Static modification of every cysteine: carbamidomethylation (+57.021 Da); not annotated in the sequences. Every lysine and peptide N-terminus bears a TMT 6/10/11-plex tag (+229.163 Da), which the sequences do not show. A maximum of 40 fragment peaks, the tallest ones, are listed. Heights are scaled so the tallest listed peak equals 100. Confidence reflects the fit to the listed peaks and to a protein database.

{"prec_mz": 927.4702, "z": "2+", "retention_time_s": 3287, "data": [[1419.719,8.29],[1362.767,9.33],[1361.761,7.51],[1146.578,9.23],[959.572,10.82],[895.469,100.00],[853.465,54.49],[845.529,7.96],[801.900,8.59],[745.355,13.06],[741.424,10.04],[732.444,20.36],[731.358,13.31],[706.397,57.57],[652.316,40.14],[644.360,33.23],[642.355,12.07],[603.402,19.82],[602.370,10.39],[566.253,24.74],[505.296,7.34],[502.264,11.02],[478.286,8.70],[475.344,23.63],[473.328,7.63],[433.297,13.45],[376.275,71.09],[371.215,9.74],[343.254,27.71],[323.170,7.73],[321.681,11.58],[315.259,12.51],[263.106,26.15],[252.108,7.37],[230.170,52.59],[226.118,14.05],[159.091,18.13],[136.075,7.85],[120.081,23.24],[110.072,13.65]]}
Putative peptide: IWDWWM(ox)EEGK
Reliability: 35%
Precursor neutral mass: 1852.926 Da
Annotation:
imm(W)	159.09
whole tag	230.17
a1	315.26
b1	343.25
y1	376.28
y2	433.30
b3	644.36
precursor-CH4SO^2+	895.47
y7-CH4SO	1146.58

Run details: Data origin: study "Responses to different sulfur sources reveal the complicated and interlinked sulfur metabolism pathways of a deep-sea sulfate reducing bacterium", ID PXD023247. The sample is from Oceanidesulfovibrio marinus. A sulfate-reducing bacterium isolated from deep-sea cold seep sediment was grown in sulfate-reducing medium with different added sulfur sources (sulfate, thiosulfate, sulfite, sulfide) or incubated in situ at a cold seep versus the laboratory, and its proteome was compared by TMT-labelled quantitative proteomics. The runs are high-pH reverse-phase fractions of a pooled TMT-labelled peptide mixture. The proteins underwent trypsin digestion. Fragmentation was carried out by HCD, with Q Exactive Plus as the instrument.